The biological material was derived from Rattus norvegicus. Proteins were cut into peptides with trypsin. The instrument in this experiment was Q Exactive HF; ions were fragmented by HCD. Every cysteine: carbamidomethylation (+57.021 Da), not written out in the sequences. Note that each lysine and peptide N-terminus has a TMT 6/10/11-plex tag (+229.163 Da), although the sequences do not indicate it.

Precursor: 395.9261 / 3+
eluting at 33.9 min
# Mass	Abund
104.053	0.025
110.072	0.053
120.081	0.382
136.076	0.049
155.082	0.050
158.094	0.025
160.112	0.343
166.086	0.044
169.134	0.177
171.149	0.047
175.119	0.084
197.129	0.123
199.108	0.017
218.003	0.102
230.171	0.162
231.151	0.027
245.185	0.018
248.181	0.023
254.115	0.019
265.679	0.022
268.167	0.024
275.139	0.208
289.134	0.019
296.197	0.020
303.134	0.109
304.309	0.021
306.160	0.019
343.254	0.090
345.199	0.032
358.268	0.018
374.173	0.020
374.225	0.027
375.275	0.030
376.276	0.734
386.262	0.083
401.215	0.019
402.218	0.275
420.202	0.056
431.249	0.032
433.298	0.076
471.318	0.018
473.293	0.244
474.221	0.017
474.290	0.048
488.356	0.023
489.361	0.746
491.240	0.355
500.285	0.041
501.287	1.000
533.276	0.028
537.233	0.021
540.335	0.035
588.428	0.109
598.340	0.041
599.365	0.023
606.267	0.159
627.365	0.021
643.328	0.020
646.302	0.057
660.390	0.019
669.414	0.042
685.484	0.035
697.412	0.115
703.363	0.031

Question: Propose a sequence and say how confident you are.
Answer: DGVPVIK [very high, 98%]

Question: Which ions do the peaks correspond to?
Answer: 169.134 [int VP-CO], 197.129 [int VP], 230.171 [cleaved tag], 245.185 [y2 2+], 296.197 [int VPV], 345.199 [b1], 358.268 [y1-H2O], 374.225 [a2], 376.276 [y1], 402.218 [b2], 473.293 [a3], 489.361 [y2], 501.287 [b3], 588.428 [y3], 598.340 [b4], 669.414 [a5], 685.484 [y4], 697.412 [b5]

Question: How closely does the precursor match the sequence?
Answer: The computed m/z is 395.9251; the error is therefore +2.5 ppm.

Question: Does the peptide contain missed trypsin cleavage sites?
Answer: None were missed.

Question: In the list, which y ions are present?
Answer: y1, y2, y3 and y4.

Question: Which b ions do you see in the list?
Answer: b1, b2, b3, b4 and b5.